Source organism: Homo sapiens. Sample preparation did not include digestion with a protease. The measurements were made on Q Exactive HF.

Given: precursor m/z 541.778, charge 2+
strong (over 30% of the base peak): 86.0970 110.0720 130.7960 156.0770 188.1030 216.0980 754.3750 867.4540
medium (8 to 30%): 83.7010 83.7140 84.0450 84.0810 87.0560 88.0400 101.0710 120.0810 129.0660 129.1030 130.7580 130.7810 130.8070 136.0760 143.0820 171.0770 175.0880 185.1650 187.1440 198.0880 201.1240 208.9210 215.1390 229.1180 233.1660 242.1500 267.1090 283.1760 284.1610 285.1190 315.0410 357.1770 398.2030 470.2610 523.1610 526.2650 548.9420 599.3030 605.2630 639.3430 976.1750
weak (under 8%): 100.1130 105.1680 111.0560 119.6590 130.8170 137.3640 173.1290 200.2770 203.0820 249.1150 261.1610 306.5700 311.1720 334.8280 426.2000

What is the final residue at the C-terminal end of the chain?
The residue is histidine (H).

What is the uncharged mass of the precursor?
Mass (neutral) 1081.541 Da, computed as (m/z − 1.00728) × 2.

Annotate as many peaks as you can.
mz,ion
156.08,y1 +H
285.12,y2 +E
398.20,y3 +L
526.27,y4 +Q
639.34,y5 +L
754.38,y6 +D
867.45,y7 +L
216.10,b2 +NT
267.11,y2-H2O
198.09,b2-H2O
311.17,b3-H2O
426.20,b4-H2O
87.06,a1
188.10,a2
187.14,int. TL-CO
201.12,int. LD-CO
215.14,int. TL
229.12,int. LD
242.15,int. LQ
357.18,int. DLQ
470.26,int. LDLQ
84.05,immonium E-H2O
86.10,immonium L/I
88.04,immonium D
101.07,immonium Q
110.07,immonium H

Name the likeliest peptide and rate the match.
NTLDLQLEH
ID confidence: 99%

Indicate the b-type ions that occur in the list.
b2.

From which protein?
N-acetylglucosamine-1-phosphotransferase subunits alpha/beta (GNPTAB, Q3T906), residues 712 to 720.

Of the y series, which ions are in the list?
y1, y2, y3, y4, y5, y6 and y7.

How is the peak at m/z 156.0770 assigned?
The annotation at m/z 156.0770 is y1, which stands for the last residue (H), charge 1+.